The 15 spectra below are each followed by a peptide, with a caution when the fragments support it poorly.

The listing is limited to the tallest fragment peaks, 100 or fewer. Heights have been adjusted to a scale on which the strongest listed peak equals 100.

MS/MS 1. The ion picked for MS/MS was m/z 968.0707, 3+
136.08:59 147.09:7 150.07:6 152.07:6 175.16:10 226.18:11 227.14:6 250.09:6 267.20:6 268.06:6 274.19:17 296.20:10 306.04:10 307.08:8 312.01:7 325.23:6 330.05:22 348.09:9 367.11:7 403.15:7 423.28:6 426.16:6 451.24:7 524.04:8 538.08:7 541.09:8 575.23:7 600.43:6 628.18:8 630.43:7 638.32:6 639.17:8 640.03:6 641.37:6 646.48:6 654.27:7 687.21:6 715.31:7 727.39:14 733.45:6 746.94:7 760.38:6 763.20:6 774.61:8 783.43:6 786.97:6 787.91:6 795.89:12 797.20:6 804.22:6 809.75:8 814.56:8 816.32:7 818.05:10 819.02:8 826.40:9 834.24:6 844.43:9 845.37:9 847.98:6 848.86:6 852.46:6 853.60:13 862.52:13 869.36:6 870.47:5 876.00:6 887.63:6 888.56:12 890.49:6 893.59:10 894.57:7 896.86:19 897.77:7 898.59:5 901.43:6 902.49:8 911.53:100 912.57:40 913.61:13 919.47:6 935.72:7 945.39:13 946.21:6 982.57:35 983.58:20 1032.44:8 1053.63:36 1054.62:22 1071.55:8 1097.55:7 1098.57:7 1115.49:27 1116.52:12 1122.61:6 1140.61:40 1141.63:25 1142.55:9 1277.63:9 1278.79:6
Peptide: not identified

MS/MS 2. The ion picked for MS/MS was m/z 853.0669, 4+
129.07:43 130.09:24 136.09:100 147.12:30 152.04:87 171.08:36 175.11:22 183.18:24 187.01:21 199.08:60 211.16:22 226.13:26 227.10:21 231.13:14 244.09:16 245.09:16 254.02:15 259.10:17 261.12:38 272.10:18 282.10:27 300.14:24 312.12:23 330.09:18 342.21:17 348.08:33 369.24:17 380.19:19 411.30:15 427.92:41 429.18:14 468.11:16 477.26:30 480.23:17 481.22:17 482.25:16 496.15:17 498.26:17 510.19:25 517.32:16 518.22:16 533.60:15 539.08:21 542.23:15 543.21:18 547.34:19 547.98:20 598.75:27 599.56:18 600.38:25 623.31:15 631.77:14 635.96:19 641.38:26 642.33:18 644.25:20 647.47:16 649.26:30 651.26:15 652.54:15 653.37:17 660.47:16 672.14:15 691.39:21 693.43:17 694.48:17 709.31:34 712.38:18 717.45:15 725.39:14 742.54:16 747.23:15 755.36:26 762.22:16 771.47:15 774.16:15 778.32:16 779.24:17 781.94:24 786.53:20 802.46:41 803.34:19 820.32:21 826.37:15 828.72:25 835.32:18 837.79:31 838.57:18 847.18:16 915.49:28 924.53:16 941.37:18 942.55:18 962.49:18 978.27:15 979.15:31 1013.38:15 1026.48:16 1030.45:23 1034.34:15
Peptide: TPTPLMANDS[+79.9663]TETS[+79.9663]EAGEEEEDHEGDSENK
Est. probability: 20%
Lower-ranked matches: TPTPLMANDST[+79.9663]ETS[+79.9663]EAGEEEEDHEGDSENK [20%]; TPTPLMANDSTET[+79.9663]S[+79.9663]EAGEEEEDHEGDSENK [15%]; TPTPLMANDS[+79.9663]TET[+79.9663]SEAGEEEEDHEGDSENK [15%]
Ions assigned (best match): 129.07 = y1-H2O, 147.12 = y1, 171.08 = a2, 199.08 = b2, 244.09 = y2-NH3, 261.12 = y2, 282.10 = b3-H2O, 300.14 = b3, 477.26 = y4, 510.19 = b5, 623.31 = b6-H2O, 641.38 = b6, 649.26 = y6, 709.31 = y12++, 712.38 = b7, 778.32 = y7, 802.46 = y14++, 826.37 = b8, 837.79 = y15++, 915.49 = y8, 941.37 = b9, 1013.38 = y9-NH3, 1030.45 = y9

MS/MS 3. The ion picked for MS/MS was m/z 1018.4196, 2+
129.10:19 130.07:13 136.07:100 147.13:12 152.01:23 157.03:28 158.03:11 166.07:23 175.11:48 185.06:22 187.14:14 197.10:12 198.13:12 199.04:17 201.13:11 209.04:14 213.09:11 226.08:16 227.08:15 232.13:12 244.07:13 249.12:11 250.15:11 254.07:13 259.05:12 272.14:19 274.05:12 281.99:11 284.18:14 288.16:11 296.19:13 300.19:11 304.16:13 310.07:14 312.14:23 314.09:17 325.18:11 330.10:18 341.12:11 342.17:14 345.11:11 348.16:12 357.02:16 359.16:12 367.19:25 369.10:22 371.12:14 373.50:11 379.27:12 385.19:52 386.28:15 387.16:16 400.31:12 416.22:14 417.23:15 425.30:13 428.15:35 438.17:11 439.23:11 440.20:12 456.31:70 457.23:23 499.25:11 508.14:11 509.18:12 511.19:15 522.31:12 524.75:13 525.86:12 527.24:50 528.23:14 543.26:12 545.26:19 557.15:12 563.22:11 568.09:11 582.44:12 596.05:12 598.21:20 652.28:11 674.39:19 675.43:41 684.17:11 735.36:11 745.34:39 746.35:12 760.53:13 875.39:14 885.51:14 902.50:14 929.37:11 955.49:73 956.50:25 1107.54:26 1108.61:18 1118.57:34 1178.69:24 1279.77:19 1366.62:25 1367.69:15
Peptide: SPSDSSTAS[+79.9663]T[+79.9663]PIAEQIER
Est. probability: 45%
Lower-ranked matches: SPSDSST[+79.9663]AST[+79.9663]PIAEQIER [20%]; SPSDSS[+79.9663]TAST[+79.9663]PIAEQIER [15%]; SPSDS[+79.9663]STAST[+79.9663]PIAEQIER [5%]
Taxon: Mus musculus
Ions assigned (best match): 157.03 = a2, 175.11 = y1, 185.06 = b2, 244.07 = a3, 254.07 = b3-H2O, 272.14 = b3, 304.16 = y2, 359.16 = a4, 369.10 = b4-H2O, 387.16 = b4, 417.23 = y3, 527.24 = y4-H2O, 543.26 = b6-H2O, 545.26 = y4, 652.28 = y10++, 674.39 = y5, 745.34 = y6, 746.35 = y6 isotope, 955.49 = y8, 956.50 = y8 isotope

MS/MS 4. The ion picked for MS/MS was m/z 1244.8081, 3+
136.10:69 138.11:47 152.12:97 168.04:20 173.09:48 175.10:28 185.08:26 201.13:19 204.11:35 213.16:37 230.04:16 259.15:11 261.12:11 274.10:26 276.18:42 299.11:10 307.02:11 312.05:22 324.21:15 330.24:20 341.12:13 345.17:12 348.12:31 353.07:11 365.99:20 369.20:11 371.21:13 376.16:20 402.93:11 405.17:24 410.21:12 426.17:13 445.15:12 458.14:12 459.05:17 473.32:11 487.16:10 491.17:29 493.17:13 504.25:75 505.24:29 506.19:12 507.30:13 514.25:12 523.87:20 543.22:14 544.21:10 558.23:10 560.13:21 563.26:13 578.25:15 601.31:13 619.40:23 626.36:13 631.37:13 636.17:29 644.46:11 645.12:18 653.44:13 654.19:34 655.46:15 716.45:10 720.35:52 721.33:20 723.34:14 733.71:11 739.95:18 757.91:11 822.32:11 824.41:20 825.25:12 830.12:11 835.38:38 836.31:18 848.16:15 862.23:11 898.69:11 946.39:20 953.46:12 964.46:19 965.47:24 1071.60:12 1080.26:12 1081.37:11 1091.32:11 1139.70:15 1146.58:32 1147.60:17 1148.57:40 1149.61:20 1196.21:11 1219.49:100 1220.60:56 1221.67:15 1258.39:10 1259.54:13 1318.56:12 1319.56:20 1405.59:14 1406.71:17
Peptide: unknown

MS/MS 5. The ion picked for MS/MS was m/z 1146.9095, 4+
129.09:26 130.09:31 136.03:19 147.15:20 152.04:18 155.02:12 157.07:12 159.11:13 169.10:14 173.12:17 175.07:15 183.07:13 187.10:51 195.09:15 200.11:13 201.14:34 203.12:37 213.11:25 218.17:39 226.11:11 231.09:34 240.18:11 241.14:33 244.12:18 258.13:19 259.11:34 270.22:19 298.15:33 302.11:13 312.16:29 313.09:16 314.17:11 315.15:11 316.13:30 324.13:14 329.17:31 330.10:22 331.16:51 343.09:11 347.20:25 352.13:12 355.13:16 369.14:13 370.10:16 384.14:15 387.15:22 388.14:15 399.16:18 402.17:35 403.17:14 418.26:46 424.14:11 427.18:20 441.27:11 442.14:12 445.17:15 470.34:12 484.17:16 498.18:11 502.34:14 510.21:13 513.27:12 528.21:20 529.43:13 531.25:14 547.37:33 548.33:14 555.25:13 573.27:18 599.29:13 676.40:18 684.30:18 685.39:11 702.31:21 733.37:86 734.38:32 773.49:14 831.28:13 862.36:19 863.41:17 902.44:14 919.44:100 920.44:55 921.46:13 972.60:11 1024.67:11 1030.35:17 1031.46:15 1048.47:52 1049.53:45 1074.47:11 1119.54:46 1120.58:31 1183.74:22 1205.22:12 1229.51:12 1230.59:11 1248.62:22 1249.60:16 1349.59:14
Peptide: SDQAEEGGS[+79.9663]EKEGS[+79.9663]S[+79.9663]EKDEGEQEEEEGETEAEGEGEEAEAK
Est. probability: 85%
Lower-ranked matches: SDQAEEGGS[+79.9663]EKEGS[+79.9663]SEKDEGEQEEEEGET[+79.9663]EAEGEGEEAEAK [5%]
PTMs: phosphorylation on S9, phosphorylation on S14 and phosphorylation on S15; Calculated mass: 4583.6067 Da; Matched intensity: 47%; Taxon: Mus musculus
Ions assigned (best match): 129.09 = y1-H2O, 130.09 = y1-NH3, 147.15 = y1, 175.07 = a2, 201.14 = y2-NH3, 203.12 = b2, 218.17 = y2, 329.17 = y3-H2O, 331.16 = b3, 347.20 = y3, 384.14 = b4-H2O, 402.17 = b4, 418.26 = y4, 513.27 = b5-H2O, 531.25 = b5, 547.37 = y5, 548.33 = y5 isotope, 676.40 = y6, 733.37 = y7, 734.38 = y7 isotope, 862.36 = y8, 902.44 = y9-NH3, 919.44 = y9, 920.44 = y9 isotope, 1048.47 = y10, 1119.54 = y11, 1120.58 = y11 isotope, 1183.74 = y22++, 1229.51 = b12-H3PO4, 1248.62 = y12, 1249.60 = y12 isotope, 1349.59 = y13

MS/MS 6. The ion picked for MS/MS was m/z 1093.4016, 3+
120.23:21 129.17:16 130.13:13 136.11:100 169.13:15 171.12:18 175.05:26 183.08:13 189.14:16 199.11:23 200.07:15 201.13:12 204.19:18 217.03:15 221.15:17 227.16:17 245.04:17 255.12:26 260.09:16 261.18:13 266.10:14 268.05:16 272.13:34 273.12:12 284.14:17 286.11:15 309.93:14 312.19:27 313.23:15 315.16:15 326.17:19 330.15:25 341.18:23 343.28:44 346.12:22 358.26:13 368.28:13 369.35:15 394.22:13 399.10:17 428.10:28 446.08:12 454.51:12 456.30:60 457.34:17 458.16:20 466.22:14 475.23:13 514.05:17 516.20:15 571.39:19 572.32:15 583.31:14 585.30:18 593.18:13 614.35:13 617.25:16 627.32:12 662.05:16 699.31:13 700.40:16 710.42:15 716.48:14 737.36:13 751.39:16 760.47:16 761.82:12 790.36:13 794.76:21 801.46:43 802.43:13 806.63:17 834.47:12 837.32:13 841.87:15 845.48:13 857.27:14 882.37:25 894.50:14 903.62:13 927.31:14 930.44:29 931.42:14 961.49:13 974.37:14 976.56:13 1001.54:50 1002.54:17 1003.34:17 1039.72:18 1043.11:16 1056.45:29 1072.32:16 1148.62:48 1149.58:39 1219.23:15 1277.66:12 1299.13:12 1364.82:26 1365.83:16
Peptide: no reliable match

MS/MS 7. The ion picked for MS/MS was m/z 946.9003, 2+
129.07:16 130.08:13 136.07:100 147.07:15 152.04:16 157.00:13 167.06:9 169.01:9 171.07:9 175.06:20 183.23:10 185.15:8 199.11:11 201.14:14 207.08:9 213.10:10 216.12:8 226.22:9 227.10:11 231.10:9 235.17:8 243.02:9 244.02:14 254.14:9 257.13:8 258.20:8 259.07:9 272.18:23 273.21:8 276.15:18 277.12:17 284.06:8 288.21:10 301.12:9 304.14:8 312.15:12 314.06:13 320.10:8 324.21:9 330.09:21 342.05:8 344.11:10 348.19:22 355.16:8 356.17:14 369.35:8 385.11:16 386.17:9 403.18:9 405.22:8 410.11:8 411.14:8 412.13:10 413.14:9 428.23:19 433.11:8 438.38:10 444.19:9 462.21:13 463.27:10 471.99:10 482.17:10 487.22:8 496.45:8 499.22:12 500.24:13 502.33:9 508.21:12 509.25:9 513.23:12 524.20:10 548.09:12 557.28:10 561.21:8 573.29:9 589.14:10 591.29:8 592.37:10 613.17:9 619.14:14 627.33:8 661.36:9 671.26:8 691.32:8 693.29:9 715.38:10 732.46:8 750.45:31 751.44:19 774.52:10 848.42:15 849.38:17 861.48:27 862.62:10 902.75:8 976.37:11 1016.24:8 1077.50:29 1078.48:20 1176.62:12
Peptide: no peptide assigned

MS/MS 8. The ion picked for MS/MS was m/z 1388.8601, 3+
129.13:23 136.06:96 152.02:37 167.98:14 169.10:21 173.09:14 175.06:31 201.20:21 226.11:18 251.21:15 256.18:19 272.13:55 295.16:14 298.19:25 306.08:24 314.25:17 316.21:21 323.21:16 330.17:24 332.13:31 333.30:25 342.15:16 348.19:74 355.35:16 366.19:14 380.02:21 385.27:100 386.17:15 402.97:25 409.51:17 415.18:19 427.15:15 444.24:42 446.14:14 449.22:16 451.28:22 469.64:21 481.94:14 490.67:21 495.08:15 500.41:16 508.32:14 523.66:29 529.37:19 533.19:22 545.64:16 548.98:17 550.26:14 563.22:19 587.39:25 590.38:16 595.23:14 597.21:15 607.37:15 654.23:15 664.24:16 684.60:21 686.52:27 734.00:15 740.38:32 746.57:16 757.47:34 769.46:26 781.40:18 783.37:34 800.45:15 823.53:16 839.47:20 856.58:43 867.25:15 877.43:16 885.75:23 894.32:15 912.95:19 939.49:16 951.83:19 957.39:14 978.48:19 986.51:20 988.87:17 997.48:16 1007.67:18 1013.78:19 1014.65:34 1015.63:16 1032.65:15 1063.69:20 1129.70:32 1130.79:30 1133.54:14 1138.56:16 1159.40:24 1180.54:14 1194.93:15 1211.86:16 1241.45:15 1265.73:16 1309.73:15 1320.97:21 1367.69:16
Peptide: unassigned

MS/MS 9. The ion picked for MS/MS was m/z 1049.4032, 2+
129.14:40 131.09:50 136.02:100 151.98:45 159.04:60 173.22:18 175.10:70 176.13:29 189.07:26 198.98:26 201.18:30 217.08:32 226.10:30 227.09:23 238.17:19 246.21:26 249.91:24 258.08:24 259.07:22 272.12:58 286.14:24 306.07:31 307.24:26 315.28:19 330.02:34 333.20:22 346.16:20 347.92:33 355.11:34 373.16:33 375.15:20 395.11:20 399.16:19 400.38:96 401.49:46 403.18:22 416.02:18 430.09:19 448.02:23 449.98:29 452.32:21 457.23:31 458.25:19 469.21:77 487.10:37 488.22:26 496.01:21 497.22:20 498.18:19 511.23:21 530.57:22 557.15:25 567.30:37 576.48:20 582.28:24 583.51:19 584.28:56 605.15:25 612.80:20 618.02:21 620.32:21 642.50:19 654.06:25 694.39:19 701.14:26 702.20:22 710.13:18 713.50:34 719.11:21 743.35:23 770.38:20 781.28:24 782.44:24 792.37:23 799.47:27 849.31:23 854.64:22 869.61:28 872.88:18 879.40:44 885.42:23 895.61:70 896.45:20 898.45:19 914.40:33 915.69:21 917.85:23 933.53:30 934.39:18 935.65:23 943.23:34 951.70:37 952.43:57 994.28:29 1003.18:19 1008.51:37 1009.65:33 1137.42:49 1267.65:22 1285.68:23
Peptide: SASSDTS[+79.9663]EELNSQDS[+79.9663]PKR
Est. probability: 60%
Lower-ranked matches: SASS[+79.9663]DTSEELNSQDS[+79.9663]PKR [10%]; SASSDT[+79.9663]SEELNSQDS[+79.9663]PKR [10%]; SASSDTSEELNS[+79.9663]QDS[+79.9663]PKR [10%]
Taxon: Mus musculus
Ions assigned (best match): 131.09 = a2, 159.04 = b2, 175.10 = y1, 246.21 = b3, 286.14 = y2-NH3, 315.28 = b4-H2O, 333.20 = b4, 400.38 = y3, 430.09 = b5-H2O, 448.02 = b5, 469.21 = y4-H3PO4, 567.30 = y4, 584.28 = y5-H3PO4, 792.37 = y6-H2O, 799.47 = y7-H3PO4

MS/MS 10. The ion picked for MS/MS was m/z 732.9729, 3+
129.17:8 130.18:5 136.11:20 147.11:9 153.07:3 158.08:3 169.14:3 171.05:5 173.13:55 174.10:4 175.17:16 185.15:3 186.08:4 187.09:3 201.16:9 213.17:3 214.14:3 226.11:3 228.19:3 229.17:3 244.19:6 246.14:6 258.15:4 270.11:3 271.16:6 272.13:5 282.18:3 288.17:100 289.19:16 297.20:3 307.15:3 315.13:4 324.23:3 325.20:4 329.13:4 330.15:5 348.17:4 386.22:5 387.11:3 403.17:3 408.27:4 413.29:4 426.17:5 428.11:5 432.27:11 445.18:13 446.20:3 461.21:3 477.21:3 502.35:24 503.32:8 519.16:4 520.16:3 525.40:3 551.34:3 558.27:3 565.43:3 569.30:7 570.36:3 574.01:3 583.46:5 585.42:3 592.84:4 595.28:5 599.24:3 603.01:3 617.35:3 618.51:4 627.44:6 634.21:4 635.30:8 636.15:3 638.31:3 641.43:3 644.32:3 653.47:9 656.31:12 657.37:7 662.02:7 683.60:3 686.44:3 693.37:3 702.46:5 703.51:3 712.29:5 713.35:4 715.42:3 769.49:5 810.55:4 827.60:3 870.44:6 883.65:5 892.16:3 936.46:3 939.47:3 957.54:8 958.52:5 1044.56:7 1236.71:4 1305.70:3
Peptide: SIQGSS[+79.9663]TSSS[+79.9663]ASSTLSHGEVK
Est. probability: 30%
Lower-ranked matches: SIQGSSTS[+79.9663]SS[+79.9663]ASSTLSHGEVK [20%]; SIQGSST[+79.9663]SSS[+79.9663]ASSTLSHGEVK [15%]; SIQGS[+79.9663]STSSS[+79.9663]ASSTLSHGEVK [10%]
Ions assigned (best match): 147.11 = y1, 173.13 = a2, 201.16 = b2, 228.19 = y2-H2O, 229.17 = y2-NH3, 246.14 = y2, 386.22 = b4, 432.27 = y4, 445.18 = a5, 558.27 = y11++, 569.30 = y5, 570.36 = y5 isotope, 592.84 = y12-H3PO4++, 638.31 = y6-H2O, 656.31 = y6, 769.49 = y7, 870.44 = y8, 939.47 = y9-H2O, 957.54 = y9, 958.52 = y9 isotope, 1044.56 = y10

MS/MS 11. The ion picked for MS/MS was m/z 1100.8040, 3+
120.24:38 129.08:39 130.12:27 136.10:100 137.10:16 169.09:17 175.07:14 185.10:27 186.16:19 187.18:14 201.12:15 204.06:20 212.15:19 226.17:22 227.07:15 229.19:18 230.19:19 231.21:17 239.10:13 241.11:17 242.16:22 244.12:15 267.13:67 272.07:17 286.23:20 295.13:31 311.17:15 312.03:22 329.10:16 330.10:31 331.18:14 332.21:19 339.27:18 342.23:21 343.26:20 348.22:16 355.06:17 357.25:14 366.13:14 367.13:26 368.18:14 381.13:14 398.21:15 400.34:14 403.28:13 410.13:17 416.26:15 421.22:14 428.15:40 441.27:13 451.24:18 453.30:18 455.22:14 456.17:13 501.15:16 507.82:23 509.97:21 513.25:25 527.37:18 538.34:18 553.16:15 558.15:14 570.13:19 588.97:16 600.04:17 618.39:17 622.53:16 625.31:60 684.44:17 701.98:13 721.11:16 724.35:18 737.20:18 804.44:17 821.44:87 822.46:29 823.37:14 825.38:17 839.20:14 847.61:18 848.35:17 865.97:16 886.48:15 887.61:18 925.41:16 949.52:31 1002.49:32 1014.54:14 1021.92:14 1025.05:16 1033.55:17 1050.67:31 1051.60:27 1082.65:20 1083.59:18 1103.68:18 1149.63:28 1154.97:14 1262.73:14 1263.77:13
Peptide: unassigned

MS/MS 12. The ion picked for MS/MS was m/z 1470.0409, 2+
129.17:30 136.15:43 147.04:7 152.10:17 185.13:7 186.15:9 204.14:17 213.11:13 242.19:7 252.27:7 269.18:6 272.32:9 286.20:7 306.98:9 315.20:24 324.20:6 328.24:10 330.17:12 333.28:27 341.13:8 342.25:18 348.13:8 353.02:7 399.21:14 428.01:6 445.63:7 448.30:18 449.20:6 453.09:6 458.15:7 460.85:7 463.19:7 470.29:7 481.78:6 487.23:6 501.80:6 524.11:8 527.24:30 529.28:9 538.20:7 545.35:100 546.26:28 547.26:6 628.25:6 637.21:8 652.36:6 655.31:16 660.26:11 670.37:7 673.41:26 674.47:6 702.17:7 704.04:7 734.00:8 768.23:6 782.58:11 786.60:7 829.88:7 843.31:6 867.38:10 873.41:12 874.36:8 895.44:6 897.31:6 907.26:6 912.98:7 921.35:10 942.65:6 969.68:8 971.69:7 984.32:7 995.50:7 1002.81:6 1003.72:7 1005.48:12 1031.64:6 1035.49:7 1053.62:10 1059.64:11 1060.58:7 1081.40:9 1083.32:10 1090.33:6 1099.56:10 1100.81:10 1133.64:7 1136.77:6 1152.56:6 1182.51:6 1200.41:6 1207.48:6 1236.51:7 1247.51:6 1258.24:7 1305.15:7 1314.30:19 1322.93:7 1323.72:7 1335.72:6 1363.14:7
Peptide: not identified

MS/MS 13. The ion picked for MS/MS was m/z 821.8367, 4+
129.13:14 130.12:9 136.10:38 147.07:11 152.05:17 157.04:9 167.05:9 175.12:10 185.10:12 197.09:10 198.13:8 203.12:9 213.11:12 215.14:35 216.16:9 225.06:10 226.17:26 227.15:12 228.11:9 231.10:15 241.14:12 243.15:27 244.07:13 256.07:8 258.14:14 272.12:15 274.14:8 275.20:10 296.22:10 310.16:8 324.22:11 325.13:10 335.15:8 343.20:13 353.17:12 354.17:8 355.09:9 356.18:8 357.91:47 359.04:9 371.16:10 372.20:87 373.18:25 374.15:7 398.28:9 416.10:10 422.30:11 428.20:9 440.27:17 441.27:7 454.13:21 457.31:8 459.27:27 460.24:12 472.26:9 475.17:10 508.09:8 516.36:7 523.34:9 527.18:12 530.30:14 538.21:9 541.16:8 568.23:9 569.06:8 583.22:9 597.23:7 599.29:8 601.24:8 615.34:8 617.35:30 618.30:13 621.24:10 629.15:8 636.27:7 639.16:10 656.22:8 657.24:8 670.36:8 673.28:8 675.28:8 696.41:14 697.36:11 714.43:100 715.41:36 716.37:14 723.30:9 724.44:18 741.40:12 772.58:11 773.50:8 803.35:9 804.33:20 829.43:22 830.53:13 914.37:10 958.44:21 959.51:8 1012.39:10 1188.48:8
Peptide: unassigned

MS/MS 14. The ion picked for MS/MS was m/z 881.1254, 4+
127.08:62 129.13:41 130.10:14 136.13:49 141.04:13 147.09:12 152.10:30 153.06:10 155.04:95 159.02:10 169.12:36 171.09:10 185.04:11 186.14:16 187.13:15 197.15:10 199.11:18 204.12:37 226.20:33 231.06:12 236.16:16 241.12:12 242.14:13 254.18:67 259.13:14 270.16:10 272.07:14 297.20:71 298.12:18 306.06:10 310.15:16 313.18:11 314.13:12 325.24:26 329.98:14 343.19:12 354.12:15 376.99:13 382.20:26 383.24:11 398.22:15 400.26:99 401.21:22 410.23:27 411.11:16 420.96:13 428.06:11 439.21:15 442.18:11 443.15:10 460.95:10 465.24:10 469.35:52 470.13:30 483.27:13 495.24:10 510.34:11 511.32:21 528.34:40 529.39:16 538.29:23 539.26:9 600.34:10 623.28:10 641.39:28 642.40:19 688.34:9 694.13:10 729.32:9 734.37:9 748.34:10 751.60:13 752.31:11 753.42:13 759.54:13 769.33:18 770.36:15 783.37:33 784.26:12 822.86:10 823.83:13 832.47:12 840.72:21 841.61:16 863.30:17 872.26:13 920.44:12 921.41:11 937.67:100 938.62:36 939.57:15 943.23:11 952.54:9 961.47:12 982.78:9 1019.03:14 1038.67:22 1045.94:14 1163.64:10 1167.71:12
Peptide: GPVAGTGEDSESSSKEES[+79.9663]DS[+79.9663]EEETPAQIKPVGK
Est. probability: 10%
Lower-ranked matches: GPVAGTGEDS[+79.9663]ESSSKEESDS[+79.9663]EEETPAQIKPVGK [10%]; GPVAGTGEDSES[+79.9663]SSKEESDS[+79.9663]EEETPAQIKPVGK [10%]; GPVAGTGEDSESSS[+79.9663]KEESDS[+79.9663]EEETPAQIKPVGK [10%]
Ions assigned (best match): 127.08 = a2, 129.13 = y1-H2O, 147.09 = y1, 155.04 = b2, 186.14 = y2-H2O, 204.12 = y2, 226.20 = a3, 236.16 = b3-H2O, 254.18 = b3, 297.20 = a4, 325.24 = b4, 382.20 = b5, 400.26 = y4, 401.21 = y4 isotope, 420.96 = y8++, 465.24 = b6-H2O, 469.35 = y9++, 483.27 = b6, 510.34 = y5-H2O, 511.32 = y5-NH3, 528.34 = y5, 529.39 = y5 isotope, 641.39 = y6, 783.37 = y20+++, 937.67 = y9, 938.62 = y9 isotope, 1038.67 = y10, 1167.71 = y11

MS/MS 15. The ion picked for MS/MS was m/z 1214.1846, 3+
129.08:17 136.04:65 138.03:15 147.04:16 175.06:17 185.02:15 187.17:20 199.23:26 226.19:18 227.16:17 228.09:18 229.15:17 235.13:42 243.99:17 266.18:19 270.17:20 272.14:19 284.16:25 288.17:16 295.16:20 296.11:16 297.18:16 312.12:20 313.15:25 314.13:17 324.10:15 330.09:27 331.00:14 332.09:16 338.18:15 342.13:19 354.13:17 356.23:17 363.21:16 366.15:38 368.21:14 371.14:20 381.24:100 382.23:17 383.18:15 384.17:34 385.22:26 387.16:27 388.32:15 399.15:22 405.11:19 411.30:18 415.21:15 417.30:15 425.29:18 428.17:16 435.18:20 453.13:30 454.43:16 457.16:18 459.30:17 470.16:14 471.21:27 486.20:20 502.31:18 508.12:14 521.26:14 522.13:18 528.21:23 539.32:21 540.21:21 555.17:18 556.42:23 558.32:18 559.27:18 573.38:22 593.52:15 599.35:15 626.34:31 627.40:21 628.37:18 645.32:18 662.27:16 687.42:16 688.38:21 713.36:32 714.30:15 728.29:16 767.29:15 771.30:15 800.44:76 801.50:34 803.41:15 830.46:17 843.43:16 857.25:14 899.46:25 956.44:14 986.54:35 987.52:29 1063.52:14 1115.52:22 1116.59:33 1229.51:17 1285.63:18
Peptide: unidentified

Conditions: Taxonomy: Mus musculus. Acquisition instrument: Orbitrap Fusion Lumos. Fragment masses are of low resolution, good to about 0.5 m/z.